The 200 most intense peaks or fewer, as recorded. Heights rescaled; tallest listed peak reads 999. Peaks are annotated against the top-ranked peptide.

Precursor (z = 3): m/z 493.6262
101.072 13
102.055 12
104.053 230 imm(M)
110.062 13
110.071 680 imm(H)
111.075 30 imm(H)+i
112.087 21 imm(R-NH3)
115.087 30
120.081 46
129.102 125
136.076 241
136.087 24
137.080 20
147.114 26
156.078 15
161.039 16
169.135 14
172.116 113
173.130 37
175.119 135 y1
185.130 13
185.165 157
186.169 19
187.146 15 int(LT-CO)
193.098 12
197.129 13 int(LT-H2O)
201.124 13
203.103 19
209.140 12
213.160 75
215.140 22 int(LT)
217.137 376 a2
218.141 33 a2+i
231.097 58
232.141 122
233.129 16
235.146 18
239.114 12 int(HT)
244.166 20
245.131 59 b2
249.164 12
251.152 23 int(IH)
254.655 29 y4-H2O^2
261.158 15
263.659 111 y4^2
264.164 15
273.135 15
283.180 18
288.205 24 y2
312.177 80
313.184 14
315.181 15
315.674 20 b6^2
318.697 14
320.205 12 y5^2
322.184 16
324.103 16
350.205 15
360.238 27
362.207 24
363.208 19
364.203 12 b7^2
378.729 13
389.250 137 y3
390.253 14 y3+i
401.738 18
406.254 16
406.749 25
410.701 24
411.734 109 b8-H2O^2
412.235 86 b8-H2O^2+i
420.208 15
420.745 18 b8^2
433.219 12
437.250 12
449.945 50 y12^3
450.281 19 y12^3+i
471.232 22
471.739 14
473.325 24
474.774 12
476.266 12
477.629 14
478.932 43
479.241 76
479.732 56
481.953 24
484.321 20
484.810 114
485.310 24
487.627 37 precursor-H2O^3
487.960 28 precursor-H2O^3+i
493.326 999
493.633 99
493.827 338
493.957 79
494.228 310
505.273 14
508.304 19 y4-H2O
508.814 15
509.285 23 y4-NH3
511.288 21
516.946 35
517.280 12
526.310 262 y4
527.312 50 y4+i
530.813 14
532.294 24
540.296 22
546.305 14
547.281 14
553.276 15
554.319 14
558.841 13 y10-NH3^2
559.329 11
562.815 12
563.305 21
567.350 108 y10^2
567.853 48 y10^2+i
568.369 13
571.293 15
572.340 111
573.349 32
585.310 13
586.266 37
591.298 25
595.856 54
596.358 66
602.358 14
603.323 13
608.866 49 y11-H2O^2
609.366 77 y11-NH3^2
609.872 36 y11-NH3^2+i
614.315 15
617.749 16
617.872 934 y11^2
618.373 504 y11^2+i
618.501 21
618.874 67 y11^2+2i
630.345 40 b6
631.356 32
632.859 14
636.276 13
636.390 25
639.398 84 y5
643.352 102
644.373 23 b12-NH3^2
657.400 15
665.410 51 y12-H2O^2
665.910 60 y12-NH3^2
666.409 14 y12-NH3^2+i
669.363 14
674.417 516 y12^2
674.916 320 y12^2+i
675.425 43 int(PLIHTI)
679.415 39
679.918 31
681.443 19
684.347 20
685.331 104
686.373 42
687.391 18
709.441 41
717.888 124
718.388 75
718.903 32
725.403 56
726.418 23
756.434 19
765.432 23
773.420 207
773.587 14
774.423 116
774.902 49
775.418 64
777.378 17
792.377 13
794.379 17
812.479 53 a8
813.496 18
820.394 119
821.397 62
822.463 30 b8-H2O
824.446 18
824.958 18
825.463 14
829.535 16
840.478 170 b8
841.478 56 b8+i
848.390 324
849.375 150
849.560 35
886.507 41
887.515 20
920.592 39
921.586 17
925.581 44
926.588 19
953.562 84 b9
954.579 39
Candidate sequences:
#1 MLTGRAPLIHTIR - 0.99
Modifications: none
Calculated monoisotopic mass: 1477.8551 Da
Error: +1.1 ppm
Species: Akkermansia muciniphila
Neutral mass: 1477.857 Da
Residues whose order the peaks leave open: G4-A6

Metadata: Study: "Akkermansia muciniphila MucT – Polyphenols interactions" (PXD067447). In terms of species, the sample is from Akkermansia muciniphila ATCC BAA-835. The sample: strain: MucT (ATCC BAA-835); material: cells; medium: basal medium; treatment: vehicle control; time: 12 h. Protease: trypsin. Fragmentation by HCD; spectra measured on Orbitrap Exploris 480.